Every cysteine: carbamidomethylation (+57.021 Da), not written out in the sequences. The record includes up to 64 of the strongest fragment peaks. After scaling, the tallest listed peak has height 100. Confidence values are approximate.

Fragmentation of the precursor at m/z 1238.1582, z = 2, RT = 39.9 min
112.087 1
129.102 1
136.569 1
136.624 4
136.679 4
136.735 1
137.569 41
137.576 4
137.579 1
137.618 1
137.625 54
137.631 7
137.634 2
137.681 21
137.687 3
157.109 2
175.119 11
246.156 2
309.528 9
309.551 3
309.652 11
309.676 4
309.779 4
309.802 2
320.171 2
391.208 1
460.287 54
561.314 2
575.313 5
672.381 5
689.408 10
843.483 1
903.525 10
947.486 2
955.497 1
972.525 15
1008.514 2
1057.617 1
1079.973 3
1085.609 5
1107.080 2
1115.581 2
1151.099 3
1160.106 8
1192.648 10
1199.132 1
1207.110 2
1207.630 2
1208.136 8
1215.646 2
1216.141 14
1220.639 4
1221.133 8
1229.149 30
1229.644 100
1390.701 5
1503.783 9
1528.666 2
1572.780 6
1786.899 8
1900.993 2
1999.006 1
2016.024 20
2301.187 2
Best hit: RYAGLKPGELPTCESLKDTIAR, 99%
Modified residues: only the fixed ones; Formula: C107H179N31O34S; Calculated monoisotopic mass: 2474.2951 Da; Precursor mass error: +2.7 ppm; Matched intensity: 58%; Bonds covered: 13 of 21; From protein: Phosphoglycerate mutase 2 (PGAM2, P15259); Position in protein: 141-162; Organism: Homo sapiens; Precursor neutral mass: 2474.302 Da
Annotation:
ion	m/z
y_1	175.119
y_2	246.156
y_4	460.287
y_5	575.313
y_8	903.525
y_12	1390.701
y_13	1503.783
y_16	1786.899
y_21^2	1160.106
b_2	320.171
b_3	391.208
b_5	561.314
b_6	689.408
b_8	843.483
b_9	972.525
b_10	1085.609
b_14	1572.780
b_17	1900.993
b_18	2016.024
b_18^2	1008.514
b_20^2	1115.581
b_21	2301.187
b_21^2	1151.099
y_1-H2O	157.109
b_6-NH3	672.381
b_9-NH3	955.497
b_18-NH3	1999.006
a_10	1057.617
precursor-H2O^2	1229.149
precursor-NH3^2	1229.644
imm(R-NH3)	112.087

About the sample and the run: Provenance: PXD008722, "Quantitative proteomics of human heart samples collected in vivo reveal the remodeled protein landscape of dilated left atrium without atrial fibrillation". The sample is from Homo sapiens. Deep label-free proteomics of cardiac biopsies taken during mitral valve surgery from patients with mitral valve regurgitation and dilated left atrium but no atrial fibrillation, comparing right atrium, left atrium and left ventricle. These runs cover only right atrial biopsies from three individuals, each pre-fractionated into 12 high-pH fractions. Protease: trypsin. The fragmentation method was HCD, and the measurements were made on Q Exactive.